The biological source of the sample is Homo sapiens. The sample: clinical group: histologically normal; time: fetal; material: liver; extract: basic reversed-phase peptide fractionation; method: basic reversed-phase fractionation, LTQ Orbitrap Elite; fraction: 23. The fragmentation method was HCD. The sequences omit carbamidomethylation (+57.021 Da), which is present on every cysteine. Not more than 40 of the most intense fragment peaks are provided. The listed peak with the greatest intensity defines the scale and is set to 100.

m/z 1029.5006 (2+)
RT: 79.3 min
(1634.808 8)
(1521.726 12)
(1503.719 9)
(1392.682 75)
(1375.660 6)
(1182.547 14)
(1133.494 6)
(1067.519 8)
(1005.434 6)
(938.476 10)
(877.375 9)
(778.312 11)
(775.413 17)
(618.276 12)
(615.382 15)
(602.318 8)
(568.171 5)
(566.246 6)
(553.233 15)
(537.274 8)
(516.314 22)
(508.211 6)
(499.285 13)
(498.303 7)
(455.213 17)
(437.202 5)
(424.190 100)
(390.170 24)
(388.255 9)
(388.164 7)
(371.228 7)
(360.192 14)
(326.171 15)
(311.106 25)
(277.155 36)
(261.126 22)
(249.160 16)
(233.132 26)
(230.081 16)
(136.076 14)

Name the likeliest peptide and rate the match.
1. IYM(ox)IEPIDEYCVQQLK: 0.99

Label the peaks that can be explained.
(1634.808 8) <y13>
(1521.726 12) <y12>
(1503.719 9) <y12-H2O>
(1392.682 75) <y11>
(1375.660 6) <y11-NH3>
(1182.547 14) <y9>
(1133.494 6) <?>
(1067.519 8) <y8>
(1005.434 6) <?>
(938.476 10) <y7>
(877.375 9) <?>
(778.312 11) <PIDEYC internal>
(775.413 17) <y6>
(618.276 12) <PIDEY internal>
(615.382 15) <y5>
(602.318 8) <b5-CH4SO>
(568.171 5) <DEYC internal>
(566.246 6) <?>
(553.233 15) <YM(ox)IE internal>
(537.274 8) <b4>
(516.314 22) <y4>
(508.211 6) <?>
(499.285 13) <y4-NH3>
(498.303 7) <y4-H2O>
(455.213 17) <EPID internal>
(437.202 5) <?>
(424.190 100) <b3>
(390.170 24) <M(ox)IE internal>
(388.255 9) <y3>
(388.164 7) <CVQ internal>
(371.228 7) <y3-NH3>
(360.192 14) <b3-CH4SO>
(326.171 15) <PID internal>
(311.106 25) <YM(ox) internal>
(277.155 36) <b2>
(261.126 22) <M(ox)I internal>
(249.160 16) <a2>
(233.132 26) <M(ox)I-CO internal>
(230.081 16) <?>
(136.076 14) <Y immonium>